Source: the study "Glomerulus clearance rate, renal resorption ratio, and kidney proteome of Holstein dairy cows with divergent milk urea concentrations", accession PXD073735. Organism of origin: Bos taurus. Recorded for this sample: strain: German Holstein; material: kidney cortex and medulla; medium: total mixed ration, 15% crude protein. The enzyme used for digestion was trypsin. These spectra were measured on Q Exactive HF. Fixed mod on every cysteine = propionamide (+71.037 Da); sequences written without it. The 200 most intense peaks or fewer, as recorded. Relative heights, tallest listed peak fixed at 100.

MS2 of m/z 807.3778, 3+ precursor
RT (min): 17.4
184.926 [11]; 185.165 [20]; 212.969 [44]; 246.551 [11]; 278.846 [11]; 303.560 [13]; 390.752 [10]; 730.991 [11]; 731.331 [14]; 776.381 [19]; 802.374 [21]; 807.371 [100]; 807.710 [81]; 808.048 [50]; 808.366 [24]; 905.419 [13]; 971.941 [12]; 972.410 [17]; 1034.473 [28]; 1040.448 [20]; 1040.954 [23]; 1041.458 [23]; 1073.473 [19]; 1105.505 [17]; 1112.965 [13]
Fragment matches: y8 (776.381); y9 (905.419); y10 (1034.473); y11 (1105.505); y17²⁺ (971.941); y18²⁺ (1040.448); b19²⁺ (1073.473); a2 (185.165); precursor³⁺ (807.371); precursor³⁺ isotope (807.710); precursor³⁺ 2nd isotope (808.048); y18²⁺ isotope (1040.954); y18²⁺ 2nd isotope (1041.458)
Proposed peptides:
1. VLQHYQECDKAEESGSGNVQK [fairly high]
Mods: only the fixed ones
Molecular formula: C100H158N30O38S
Error: +1.7 ppm
Bonds covered: 7 of 20
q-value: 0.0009
Protein: Mitochondrial carrier homolog 2 (MTCH2, Q9N285)
Protein positions: 91-111
Organism: Bos taurus
Stretches of unproven order: V1-Q3, Y5-K10, S14-V19, Q20-K21